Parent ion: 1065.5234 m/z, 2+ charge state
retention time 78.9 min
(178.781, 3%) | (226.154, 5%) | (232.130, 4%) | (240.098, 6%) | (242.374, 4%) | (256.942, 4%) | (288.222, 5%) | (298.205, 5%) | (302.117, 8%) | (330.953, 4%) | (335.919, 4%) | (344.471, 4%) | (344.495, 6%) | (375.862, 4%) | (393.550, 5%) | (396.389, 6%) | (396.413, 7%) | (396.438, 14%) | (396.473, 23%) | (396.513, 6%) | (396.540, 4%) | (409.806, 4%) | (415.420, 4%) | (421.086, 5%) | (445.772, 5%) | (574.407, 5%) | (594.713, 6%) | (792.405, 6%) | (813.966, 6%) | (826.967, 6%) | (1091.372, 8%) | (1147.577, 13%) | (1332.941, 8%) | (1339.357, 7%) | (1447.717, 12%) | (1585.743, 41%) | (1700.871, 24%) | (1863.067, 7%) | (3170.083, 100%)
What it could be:
  [+42.0106]-MQQPGVNSVAANVFNQIDR - probable, 90%
Precursor mass error: -0.1 ppm; Matched intensity: 16%; Bonds covered: 5 of 18; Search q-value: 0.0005; Species: Schistosoma mansoni
Annotation:
- y6, 792.405
- y10, 1147.577
- y13 +NSV, 1447.717
- y16 +PGV, 1700.871
- b2 +[+42.0106]-MQ, 302.117

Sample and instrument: Material from Schistosoma mansoni was analysed. Experimental condition: material: esophageal fragment of adult worm; time: adult, 45 days after mouse infection. Digest: trypsin. For these measurements the instrument was Q Exactive HF.